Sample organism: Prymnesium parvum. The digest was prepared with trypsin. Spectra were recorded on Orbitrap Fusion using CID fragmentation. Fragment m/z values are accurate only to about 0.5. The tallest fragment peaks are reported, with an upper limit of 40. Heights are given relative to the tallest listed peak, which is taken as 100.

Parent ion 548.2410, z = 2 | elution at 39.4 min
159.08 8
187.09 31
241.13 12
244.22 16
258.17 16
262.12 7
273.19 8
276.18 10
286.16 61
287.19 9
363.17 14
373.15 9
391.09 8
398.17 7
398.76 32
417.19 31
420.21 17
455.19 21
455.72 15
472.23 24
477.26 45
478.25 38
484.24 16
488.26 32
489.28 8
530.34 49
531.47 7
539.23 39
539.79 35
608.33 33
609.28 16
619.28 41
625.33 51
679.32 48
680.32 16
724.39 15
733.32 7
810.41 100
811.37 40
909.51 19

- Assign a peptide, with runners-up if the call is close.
  DAVMAMGGSEK
Assignment confidence: high

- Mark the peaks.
  m/z 159.08: a2
m/z 187.09: b2
m/z 258.17: a3 or y2-H2O
m/z 276.18: y2
m/z 286.16: b3
m/z 363.17: y3
m/z 417.19: b4
m/z 420.21: y4
m/z 455.19: y9^2+
m/z 477.26: y5
m/z 488.26: b5
m/z 489.28: b5 M+1
m/z 539.23: precursor-H2O^2+
m/z 608.33: y6
m/z 609.28: y6 M+1
m/z 619.28: b6
m/z 679.32: y7
m/z 680.32: y7 M+1
m/z 733.32: b8
m/z 810.41: y8
m/z 811.37: y8 M+1
m/z 909.51: y9

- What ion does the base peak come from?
  The identity of the m/z 810.41 peak is y8: the last 8 residues (MAMGGSEK), charge 1+.

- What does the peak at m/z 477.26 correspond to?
  What appears at m/z 477.26 is y5, namely the last 5 residues (GGSEK), charge 1+.

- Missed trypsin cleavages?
  No.